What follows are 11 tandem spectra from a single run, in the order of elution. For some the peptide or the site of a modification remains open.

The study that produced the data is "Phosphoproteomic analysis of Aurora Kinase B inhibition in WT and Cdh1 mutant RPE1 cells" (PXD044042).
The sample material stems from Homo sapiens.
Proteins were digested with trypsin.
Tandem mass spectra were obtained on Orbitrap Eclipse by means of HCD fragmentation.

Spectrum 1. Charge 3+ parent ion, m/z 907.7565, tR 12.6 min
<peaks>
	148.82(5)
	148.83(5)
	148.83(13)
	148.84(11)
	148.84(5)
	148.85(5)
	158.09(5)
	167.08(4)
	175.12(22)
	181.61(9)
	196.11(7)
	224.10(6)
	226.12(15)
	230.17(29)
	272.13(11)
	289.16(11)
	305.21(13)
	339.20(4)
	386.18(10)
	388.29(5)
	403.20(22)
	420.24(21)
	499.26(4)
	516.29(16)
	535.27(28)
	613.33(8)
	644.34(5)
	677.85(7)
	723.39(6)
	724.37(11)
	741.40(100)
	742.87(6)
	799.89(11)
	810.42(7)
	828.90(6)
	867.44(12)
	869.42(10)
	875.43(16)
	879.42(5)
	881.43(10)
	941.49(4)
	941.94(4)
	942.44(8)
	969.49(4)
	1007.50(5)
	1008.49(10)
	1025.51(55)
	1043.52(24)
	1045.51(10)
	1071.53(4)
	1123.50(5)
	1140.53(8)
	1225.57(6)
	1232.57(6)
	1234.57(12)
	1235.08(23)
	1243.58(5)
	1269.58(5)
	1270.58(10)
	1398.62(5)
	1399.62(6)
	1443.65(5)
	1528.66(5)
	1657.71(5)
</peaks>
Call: (+304.21)-DDK(+304.21)EEEEDGTGS(+79.97)PQLNNR
Match probability: 99%
PTMs: a TMTpro tag on the N-terminus, a TMTpro tag on K3 and phosphorylation on S12 | Chemical formula: C95[13C]14H176N27[15N]4O47P | Error: +2.0 ppm | Cleavages seen: 11 of 17
Annotation:
- 158.09: y1-NH3
- 175.12: y1
- 226.12: int(PQ)
- 272.13: y2-NH3
- 289.16: y2
- 305.21: tag ion
- 339.20: int(PQL)
- 386.18: y3-NH3
- 403.20: y3
- 420.24: b1
- 499.26: y4-NH3
- 516.29: y4
- 535.27: b2
- 613.33: b5++
- 644.34: y5
- 677.85: b6++
- 724.37: y6-NH3
- 741.40: y6
- 799.89: b8++
- 810.42: y7-H3PO4
- 867.44: y8-H3PO4
- 941.94: b12-H3PO4++
- 942.44: b12-H3PO4++ iso1
- 1025.51: y10-H3PO4
- 1140.53: y11-H3PO4
- 1269.58: y12-H3PO4
- 1398.62: y13-H3PO4
- 1399.62: y13-H3PO4 iso1

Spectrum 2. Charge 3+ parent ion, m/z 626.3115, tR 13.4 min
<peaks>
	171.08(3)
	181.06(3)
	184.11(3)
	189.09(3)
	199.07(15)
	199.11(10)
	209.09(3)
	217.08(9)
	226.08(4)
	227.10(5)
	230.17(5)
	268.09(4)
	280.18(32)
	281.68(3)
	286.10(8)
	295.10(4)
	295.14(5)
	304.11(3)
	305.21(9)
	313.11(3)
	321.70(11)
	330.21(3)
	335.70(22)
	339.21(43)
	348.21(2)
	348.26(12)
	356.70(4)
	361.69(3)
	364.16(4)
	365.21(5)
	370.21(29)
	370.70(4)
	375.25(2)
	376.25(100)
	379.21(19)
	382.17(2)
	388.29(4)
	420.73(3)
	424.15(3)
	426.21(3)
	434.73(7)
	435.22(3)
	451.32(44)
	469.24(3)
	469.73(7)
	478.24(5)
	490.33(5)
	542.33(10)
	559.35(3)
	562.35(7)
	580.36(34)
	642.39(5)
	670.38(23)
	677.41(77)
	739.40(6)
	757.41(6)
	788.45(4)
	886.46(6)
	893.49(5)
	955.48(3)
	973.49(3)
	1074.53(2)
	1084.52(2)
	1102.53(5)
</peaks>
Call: (+304.21)-APS(+79.97)QSESEPEK(+304.21)
Match probability: 90%
Other candidates: (+304.21)-APSQS(+79.97)ESEPEK(+304.21), 10%
PTMs: a TMTpro tag on the N-terminus, phosphorylation on S3 and a TMTpro tag on K11 | Chemical formula: C64[13C]14H128N15[15N]4O31P | Error: +0.8 ppm | Cleavages seen: 5 of 10
Annotation, taking the likeliest candidate:
- 189.09: int(SE-CO)
- 199.07: int(SE-H2O)
- 199.11: int(EP-CO)
- 209.09: int(EP-H2O)
- 217.08: int(SE)
- 227.10: int(EP)
- 281.68: y2-H2O++
- 286.10: int(SES-H2O)
- 304.11: int(SES)
- 305.21: tag ion
- 330.21: y3-H2O++
- 339.21: y3++
- 348.26: a1
- 376.25: b1
- 451.32: y1
- 542.33: b3-H3PO4
- 562.35: y2-H2O
- 580.36: y2
- 670.38: b4-H3PO4
- 677.41: y3
- 757.41: b5-H3PO4
- 788.45: y4-H2O
- 886.46: b6-H3PO4
- 893.49: y5
- 973.49: b7-H3PO4
- 1102.53: b8-H3PO4

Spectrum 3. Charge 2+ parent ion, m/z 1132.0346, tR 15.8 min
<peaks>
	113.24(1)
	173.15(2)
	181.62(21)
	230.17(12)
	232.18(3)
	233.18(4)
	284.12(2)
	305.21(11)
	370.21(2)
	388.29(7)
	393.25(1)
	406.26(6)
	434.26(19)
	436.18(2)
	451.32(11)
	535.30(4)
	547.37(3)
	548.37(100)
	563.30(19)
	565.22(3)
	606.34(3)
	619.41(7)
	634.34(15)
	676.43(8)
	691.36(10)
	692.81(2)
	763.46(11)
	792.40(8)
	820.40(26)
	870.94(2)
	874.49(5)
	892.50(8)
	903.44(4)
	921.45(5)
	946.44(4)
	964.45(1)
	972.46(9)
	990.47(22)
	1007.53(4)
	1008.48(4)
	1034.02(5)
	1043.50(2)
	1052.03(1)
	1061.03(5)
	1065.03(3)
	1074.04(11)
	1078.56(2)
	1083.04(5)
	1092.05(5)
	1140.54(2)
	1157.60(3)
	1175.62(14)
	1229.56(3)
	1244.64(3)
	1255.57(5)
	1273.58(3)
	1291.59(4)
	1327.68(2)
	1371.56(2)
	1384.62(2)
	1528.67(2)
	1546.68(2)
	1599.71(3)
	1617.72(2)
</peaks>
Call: (+304.21)-EEAGETS(+79.97)PADESGAPK(+304.21)
Match probability: 99%
PTMs: a TMTpro tag on the N-terminus, phosphorylation on S7 and a TMTpro tag on K16 | Chemical formula: C79[13C]14H150N19[15N]4O39P | Error: -0.2 ppm | Cleavages seen: 15 of 15
Annotation:
- 284.12: int(PAD)
- 305.21: tag ion
- 406.26: a1
- 434.26: b1
- 451.32: y1
- 535.30: a2
- 548.37: y2
- 563.30: b2
- 606.34: a3
- 619.41: y3
- 634.34: b3
- 676.43: y4
- 691.36: b4
- 763.46: y5
- 792.40: a5
- 820.40: b5
- 874.49: y6-H2O
- 892.50: y6
- 903.44: b6-H2O
- 921.45: b6
- 990.47: b7-H3PO4
- 1007.53: y7
- 1078.56: y8
- 1083.04: precursor-H3PO4++
- 1157.60: y9-H2O
- 1175.62: y9
- 1244.64: y10-H3PO4
- 1273.58: b10-H3PO4
- 1371.56: b10
- 1546.68: b13-H3PO4
- 1617.72: b14-H3PO4

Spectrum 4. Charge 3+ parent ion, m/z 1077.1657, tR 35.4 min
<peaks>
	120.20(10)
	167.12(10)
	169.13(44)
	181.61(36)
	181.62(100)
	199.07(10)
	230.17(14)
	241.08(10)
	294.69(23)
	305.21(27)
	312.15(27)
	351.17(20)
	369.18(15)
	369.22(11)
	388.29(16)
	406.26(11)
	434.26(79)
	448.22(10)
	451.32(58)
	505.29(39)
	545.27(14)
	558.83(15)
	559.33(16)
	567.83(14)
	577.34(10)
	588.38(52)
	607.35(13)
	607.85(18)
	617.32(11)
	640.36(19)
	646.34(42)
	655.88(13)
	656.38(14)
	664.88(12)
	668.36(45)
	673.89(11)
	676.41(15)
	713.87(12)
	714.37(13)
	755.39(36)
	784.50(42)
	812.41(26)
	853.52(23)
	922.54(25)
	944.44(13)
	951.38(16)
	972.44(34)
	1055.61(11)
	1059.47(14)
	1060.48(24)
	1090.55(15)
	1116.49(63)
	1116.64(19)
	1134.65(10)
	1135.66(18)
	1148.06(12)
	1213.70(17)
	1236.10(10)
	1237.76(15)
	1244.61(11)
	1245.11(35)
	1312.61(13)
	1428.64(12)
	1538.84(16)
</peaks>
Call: (+304.21)-EAYSGC(+57.02)SGPVDSEC(+57.02)PPPPSS(+79.97)PVHK(+304.21)
Match probability: 98%
PTMs: a TMTpro tag on the N-terminus, carbamidomethylation on C6, carbamidomethylation on C14, phosphorylation on S20 and a TMTpro tag on K24 | Chemical formula: C123[13C]14H212N31[15N]4O48PS2 | Error: -0.0 ppm | Cleavages seen: 13 of 23
Annotation:
- 294.69: y2++
- 305.21: tag ion
- 312.15: int(PVD)
- 369.18: int(GPVD)
- 406.26: a1
- 434.26: b1
- 451.32: y1
- 505.29: b2
- 567.83: y8-H3PO4++
- 588.38: y2
- 640.36: a3
- 664.88: y10-H3PO4++
- 668.36: b3
- 713.87: y10++
- 714.37: y10++ iso1
- 755.39: b4
- 784.50: y4
- 812.41: b5
- 853.52: y5-H3PO4
- 944.44: a6
- 972.44: b6
- 1059.47: b7
- 1116.49: b8
- 1134.65: y8-H3PO4
- 1312.61: b10

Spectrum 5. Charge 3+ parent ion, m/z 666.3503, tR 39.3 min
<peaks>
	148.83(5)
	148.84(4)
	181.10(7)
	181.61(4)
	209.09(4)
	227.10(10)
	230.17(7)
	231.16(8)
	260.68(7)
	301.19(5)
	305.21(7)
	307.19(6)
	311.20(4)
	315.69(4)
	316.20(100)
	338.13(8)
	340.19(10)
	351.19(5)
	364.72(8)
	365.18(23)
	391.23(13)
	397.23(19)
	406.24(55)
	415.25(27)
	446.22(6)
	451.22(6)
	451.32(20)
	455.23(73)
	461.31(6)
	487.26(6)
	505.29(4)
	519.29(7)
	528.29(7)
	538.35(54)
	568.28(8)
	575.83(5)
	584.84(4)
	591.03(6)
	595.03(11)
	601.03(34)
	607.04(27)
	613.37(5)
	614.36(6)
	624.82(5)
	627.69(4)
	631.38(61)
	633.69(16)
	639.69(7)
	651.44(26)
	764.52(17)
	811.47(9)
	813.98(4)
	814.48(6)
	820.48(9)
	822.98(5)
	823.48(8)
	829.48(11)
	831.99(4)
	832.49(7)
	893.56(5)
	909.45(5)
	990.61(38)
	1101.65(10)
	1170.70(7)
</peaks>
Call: (+304.21)-RST(+79.97)PT(+79.97)PELISK(+304.21)
Match probability: 90%
Other candidates: (+304.21)-RS(+79.97)TPT(+79.97)PELISK(+304.21), 10%
PTMs: a TMTpro tag on the N-terminus, phosphorylation on T3, phosphorylation on T5 and a TMTpro tag on K11 | Chemical formula: C69[13C]14H145N17[15N]4O30P2 | Error: -0.1 ppm | Cleavages seen: 8 of 10
Annotation, taking the likeliest candidate:
- 209.09: int(PE-H2O)
- 227.10: int(PE)
- 231.16: b1++
- 305.21: tag ion
- 316.20: b3-H3PO4++
- 340.19: int(PEL)
- 364.72: b4-H3PO4++
- 365.18: b3++
- 451.32: y1
- 455.23: b5-H3PO4++
- 461.31: b1
- 538.35: y2
- 568.28: b7-H3PO4++
- 624.82: b8-H3PO4++
- 631.38: b3-H3PO4
- 633.69: precursor-H3PO4+++
- 651.44: y3
- 764.52: y4
- 893.56: y5
- 909.45: b5-H3PO4
- 990.61: y6
- 1170.70: y8-H3PO4

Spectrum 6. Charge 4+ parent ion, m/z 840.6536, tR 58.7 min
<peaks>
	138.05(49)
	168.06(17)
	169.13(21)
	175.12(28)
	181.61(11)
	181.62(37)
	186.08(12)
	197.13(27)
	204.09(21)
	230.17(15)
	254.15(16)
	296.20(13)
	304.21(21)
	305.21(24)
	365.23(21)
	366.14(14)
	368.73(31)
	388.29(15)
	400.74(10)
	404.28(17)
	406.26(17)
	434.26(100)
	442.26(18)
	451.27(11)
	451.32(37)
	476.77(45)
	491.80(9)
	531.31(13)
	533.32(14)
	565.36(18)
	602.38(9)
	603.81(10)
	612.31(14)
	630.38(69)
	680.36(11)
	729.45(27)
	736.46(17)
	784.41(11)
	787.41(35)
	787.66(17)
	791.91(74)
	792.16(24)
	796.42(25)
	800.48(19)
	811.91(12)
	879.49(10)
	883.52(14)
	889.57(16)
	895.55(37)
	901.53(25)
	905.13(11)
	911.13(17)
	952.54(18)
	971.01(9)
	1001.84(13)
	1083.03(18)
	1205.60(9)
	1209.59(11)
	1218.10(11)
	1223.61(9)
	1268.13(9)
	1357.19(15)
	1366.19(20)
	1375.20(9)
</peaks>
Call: (+304.21)-EPVVATVALTEARDS(+79.97)DS(+79.97)SDTDEK(+304.21)R
Match probability: 25%
Other candidates: (+304.21)-EPVVATVALTEARDS(+79.97)DSS(+79.97)DTDEK(+304.21)R, 25%; (+304.21)-EPVVATVALT(+79.97)EARDSDS(+79.97)SDTDEK(+304.21)R, 15%; (+304.21)-EPVVATVALT(+79.97)EARDSDSS(+79.97)DTDEK(+304.21)R, 15%
Annotation, taking the likeliest candidate:
- 175.12: y1
- 296.20: int(PVV)
- 304.21: y2++
- 305.21: tag ion
- 368.73: y3++
- 406.26: a1
- 434.26: b1
- 476.77: y5++
- 531.31: b2
- 602.38: a3
- 612.31: y8-H3PO4++
- 630.38: b3
- 729.45: b4
- 736.46: y3
- 800.48: b5
- 883.52: b6-H2O
- 901.53: b6
- 952.54: y5
- 971.01: b16-H3PO4++
- 1223.61: y8-H3PO4

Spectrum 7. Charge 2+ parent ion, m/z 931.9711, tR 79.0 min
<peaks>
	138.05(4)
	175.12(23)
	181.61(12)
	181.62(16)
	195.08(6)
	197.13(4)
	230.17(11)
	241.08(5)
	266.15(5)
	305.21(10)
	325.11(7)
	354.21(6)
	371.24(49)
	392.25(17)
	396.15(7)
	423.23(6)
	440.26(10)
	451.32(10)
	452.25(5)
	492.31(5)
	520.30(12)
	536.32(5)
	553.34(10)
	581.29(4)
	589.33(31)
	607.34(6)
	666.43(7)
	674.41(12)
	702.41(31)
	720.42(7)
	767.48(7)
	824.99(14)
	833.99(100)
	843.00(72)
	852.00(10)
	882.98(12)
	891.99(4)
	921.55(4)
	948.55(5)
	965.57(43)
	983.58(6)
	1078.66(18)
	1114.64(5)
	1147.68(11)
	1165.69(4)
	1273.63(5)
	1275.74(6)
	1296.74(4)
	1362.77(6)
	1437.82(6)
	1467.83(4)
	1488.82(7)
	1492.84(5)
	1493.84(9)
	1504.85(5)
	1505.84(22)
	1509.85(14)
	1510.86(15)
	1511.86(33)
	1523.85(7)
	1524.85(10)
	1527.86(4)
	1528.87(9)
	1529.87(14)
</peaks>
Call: (+304.21)-SQS(+79.97)LPTTLLS(+79.97)PVR
Match probability: 90%
Other candidates: (+304.21)-SQSLPT(+79.97)TLLS(+79.97)PVR, 5%
PTMs: a TMTpro tag on the N-terminus, phosphorylation on S3 and phosphorylation on S10 | Chemical formula: C69[13C]7H134N18[15N]2O29P2 | Error: +0.0 ppm | Cleavages seen: 4 of 12
Annotation, taking the likeliest candidate:
- 175.12: y1
- 305.21: tag ion
- 354.21: y3-NH3
- 371.24: y3
- 392.25: b1
- 440.26: y4-H3PO4
- 492.31: a2
- 520.30: b2
- 553.34: y5-H3PO4
- 589.33: b3-H3PO4
- 666.43: y6-H3PO4
- 702.41: b4-H3PO4
- 767.48: y7-H3PO4
- 882.98: precursor-H3PO4++
- 965.57: y9-H3PO4
- 1078.66: y10-H3PO4
- 1114.64: b8-H3PO4

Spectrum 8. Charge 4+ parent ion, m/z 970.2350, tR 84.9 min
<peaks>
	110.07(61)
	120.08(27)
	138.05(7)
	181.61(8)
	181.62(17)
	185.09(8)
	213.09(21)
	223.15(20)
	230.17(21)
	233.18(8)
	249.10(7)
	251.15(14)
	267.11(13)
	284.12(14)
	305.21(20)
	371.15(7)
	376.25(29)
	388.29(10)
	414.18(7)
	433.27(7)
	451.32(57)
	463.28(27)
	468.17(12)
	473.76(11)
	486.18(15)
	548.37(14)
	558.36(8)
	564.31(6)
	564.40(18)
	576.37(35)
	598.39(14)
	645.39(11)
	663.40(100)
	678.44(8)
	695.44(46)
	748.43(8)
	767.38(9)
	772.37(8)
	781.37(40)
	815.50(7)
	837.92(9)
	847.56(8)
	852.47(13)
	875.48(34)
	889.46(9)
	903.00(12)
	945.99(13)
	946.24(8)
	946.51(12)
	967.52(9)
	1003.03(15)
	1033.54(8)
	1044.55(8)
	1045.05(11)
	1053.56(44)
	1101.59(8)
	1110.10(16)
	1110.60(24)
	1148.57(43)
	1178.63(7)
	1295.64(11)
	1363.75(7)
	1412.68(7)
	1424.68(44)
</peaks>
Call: (+304.21)-ASLSPDASDFEHITAETPSRPLSSTS(+79.97)NPFK(+304.21)
Match probability: 30%
Other candidates: (+304.21)-ASLSPDASDFEHITAETPSRPLS(+79.97)STSNPFK(+304.21), 25%; (+304.21)-ASLSPDASDFEHITAETPSRPLSS(+79.97)TSNPFK(+304.21), 20%; (+304.21)-ASLSPDASDFEHITAETPSRPLSST(+79.97)SNPFK(+304.21), 10%
Annotation, taking the likeliest candidate:
- 110.07: imm(H)
- 120.08: imm(F)
- 185.09: int(SP)
- 213.09: int(PD)
- 223.15: int(HI-CO)
- 249.10: int(EH-H2O)
- 251.15: int(HI)
- 267.11: int(EH)
- 284.12: int(PDA)
- 305.21: tag ion
- 371.15: int(SPDA)
- 376.25: b1
- 414.18: int(FEH)
- 451.32: y1
- 463.28: b2
- 486.18: int(PDASD)
- 548.37: a3
- 558.36: b3-H2O
- 576.37: b3
- 598.39: y2
- 645.39: b4-H2O
- 663.40: b4
- 695.44: y3
- 772.37: b12-H2O++
- 781.37: b12++
- 837.92: b13++
- 852.47: y13-H3PO4++
- 875.48: b6
- 903.00: y14-H3PO4++
- 946.51: b7
- 967.52: y15-H3PO4++
- 1003.03: y16-H3PO4++
- 1033.54: b8
- 1053.56: y17-H3PO4++
- 1110.10: y18-H3PO4++
- 1110.60: y18-H3PO4++ iso1
- 1148.57: b9
- 1178.63: y19-H3PO4++
- 1295.64: b10
- 1363.75: y10-H3PO4
- 1424.68: b11

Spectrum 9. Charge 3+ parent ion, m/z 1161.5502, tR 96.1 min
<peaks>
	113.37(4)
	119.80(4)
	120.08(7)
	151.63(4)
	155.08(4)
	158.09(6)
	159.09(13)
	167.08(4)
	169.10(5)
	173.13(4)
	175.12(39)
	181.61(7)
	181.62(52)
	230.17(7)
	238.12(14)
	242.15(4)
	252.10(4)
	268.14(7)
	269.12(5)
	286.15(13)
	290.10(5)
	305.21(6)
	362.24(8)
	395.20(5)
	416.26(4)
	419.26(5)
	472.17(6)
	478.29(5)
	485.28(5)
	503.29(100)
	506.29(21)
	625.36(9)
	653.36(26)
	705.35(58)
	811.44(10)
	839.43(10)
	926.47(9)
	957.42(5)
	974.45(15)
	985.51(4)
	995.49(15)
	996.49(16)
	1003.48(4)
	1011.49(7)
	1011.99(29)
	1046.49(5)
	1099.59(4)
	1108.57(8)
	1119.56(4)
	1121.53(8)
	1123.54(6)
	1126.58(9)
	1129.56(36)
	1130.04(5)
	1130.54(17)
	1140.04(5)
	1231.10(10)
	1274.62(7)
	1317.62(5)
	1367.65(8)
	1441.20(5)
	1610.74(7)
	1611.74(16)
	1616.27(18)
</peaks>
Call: (+304.21)-GGSFWSSIPAS(+79.97)PASRPGSFTFPGDSDSLQR
Match probability: 95%
PTMs: a TMTpro tag on the N-terminus and phosphorylation on S11 | Chemical formula: C145[13C]7H226N39[15N]2O51P | Error: +0.7 ppm | Cleavages seen: 15 of 29
Annotation:
- 120.08: imm(F)
- 155.08: int(PG)
- 158.09: y1-NH3
- 159.09: imm(W)
- 169.10: int(PA)
- 175.12: y1
- 242.15: int(LQ)
- 286.15: y2-NH3
- 290.10: int(SDS)
- 305.21: tag ion
- 362.24: b1
- 416.26: y3
- 419.26: b2
- 472.17: int(PGDSD)
- 478.29: a3
- 485.28: y4-H2O
- 503.29: y4
- 506.29: b3
- 625.36: a4
- 653.36: b4
- 705.35: y6
- 811.44: a5
- 839.43: b5
- 926.47: b6
- 957.42: y9-NH3
- 974.45: y9
- 995.49: b7-H2O
- 996.49: b7-H2O iso1
- 1011.49: y19++
- 1108.57: b8-H2O
- 1121.53: y10
- 1126.58: b8
- 1130.04: y22-H3PO4++
- 1610.74: y15
- 1611.74: b13-H2O

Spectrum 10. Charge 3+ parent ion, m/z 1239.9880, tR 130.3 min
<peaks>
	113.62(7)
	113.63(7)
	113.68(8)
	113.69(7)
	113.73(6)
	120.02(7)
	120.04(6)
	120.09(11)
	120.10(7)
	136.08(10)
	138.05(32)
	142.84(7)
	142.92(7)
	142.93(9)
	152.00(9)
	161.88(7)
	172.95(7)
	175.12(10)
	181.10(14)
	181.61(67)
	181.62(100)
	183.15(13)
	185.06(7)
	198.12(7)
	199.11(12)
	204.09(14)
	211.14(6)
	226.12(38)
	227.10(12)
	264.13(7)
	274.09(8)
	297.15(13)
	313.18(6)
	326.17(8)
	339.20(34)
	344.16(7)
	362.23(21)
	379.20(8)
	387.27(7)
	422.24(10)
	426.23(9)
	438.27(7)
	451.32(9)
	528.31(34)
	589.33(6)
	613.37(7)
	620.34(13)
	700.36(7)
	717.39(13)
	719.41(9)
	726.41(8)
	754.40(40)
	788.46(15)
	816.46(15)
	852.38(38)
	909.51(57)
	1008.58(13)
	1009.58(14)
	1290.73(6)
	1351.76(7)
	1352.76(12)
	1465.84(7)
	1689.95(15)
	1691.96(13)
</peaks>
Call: (+304.21)-GPS(+79.97)PEPPPSPLQVPTYPQLTLEVPQAPEVLR
Match probability: 90%
PTMs: a TMTpro tag on the N-terminus and phosphorylation on S3 | Chemical formula: C161[13C]7H267N38[15N]2O52P | Error: +0.8 ppm | Cleavages seen: 9 of 30
Annotation:
- 136.08: imm(Y)
- 175.12: y1
- 297.15: int(PQA)
- 326.17: int(EVP)
- 339.20: int(PLQ)
- 362.23: b1
- 379.20: int(PPPS)
- 387.27: y3
- 426.23: int(SPLQ)
- 438.27: int(PLQV)
- 528.31: b3-H3PO4
- 589.33: int(PPPSPL)
- 613.37: y5
- 620.34: int(PPSPLQ)
- 700.36: int(PTYPQL)
- 754.40: b5-H3PO4
- 852.38: b5
- 909.51: y8
- 1008.58: y9
- 1009.58: y9 iso1
- 1351.76: y12
- 1352.76: y12 iso1
- 1689.95: y15

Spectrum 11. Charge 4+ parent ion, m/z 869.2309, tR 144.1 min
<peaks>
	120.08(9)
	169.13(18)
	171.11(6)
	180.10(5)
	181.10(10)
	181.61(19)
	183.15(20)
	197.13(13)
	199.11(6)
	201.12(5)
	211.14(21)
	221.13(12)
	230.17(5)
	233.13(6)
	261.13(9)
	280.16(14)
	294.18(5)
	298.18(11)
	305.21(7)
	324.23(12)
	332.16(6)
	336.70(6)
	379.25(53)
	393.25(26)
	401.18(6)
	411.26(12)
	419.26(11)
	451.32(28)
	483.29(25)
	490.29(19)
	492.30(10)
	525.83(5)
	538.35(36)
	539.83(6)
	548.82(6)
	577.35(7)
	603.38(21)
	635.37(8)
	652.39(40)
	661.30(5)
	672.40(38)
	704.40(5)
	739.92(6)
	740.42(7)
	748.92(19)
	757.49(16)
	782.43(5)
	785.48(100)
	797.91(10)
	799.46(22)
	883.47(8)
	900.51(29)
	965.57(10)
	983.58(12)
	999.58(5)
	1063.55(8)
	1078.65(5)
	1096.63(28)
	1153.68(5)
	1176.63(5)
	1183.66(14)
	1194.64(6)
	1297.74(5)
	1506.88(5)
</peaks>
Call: (+304.21)-NAIS(+79.97)LPTIGGSQALM(+15.99)LPLLSPVTFNSK(+304.21)
Match probability: 99%
PTMs: a TMTpro tag on the N-terminus, phosphorylation on S4, oxidation on M15 and a TMTpro tag on K27 | Chemical formula: C141[13C]14H260N33[15N]4O47PS | Error: +1.2 ppm | Cleavages seen: 13 of 26
Annotation:
- 120.08: imm(F)
- 169.13: int(PV-CO)
- 171.11: int(IG)
- 181.10: int(PT-H2O)
- 183.15: int(LP-CO)
- 197.13: int(PV)
- 199.11: int(PT)
- 201.12: int(LS)
- 211.14: int(LP)
- 233.13: int(LM(+15.99)-CO)
- 261.13: int(LM(+15.99))
- 280.16: int(LSP-H2O)
- 298.18: int(LSP)
- 305.21: tag ion
- 324.23: int(LPL)
- 332.16: int(ALM(+15.99))
- 411.26: int(PLLS)
- 419.26: b1
- 451.32: y1
- 490.29: b2
- 538.35: y2
- 548.82: y7++
- 603.38: b3
- 635.37: y3-NH3
- 652.39: y3
- 672.40: b4-H3PO4
- 782.43: y4-NH3
- 785.48: b5-H3PO4
- 799.46: y4
- 900.51: y5
- 983.58: b7-H3PO4
- 999.58: y6
- 1063.55: b7-H2O
- 1096.63: y7
- 1153.68: b9-H3PO4
- 1176.63: b8-H2O
- 1183.66: y8
- 1194.64: b8
- 1297.74: b11-H3PO4
- 1506.88: y11